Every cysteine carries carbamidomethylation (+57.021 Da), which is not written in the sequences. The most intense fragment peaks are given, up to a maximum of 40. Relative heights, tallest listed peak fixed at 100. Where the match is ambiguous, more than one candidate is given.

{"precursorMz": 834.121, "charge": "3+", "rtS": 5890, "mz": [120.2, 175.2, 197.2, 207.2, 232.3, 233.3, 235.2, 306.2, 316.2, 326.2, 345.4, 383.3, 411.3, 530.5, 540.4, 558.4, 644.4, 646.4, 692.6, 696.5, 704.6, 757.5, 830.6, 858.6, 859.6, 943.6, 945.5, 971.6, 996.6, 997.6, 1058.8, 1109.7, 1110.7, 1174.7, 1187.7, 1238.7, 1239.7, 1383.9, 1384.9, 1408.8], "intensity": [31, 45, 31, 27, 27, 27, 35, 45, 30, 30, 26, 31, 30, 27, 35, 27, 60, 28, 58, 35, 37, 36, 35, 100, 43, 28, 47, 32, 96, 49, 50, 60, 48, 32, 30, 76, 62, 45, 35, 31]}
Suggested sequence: SFAVADATLLGAPVESLTLNQQVR
Assignment confidence: 0.90
Formula: C110H182N30O36; Intensity explained: 42%; Backbone bonds with an ion: 11 of 23; Measured neutral mass: 2499.341 Da; Residues the ladder does not order: S1-F2, V4-A12, P13-V14, Q21-V23
Ions assigned: {"y7": 858.6, "y5": 644.4, "y12++": 692.6, "y9": 1058.8, "y12": 1383.9, "y1": 175.2, "b3": 306.2, "y7 M+1": 859.6, "y6": 757.5, "b2": 235.2, "y12 M+1": 1384.9, "y8": 971.6, "imm(F)": 120.2, "y10": 1187.7, "a2": 207.2, "y4": 530.5}

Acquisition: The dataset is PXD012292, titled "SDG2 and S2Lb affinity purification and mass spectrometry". The sample derives from Arabidopsis thaliana. Affinity purification-mass spectrometry was used to identify proteins interacting with the Arabidopsis histone H3K4 methyltransferase SDG2 and the COMPASS-like subunit S2Lb. Immunoprecipitates from myc-SDG2 and S2Lb-GFP expressing seedlings were compared with wild-type seedling controls across biological replicates. Recorded for this sample: material: seedlings; time: 10 days old. Proteins were subjected to digestion with trypsin. Instrument of acquisition: Orbitrap Fusion. Fragments were measured at unit resolution, so match them within 0.5 m/z.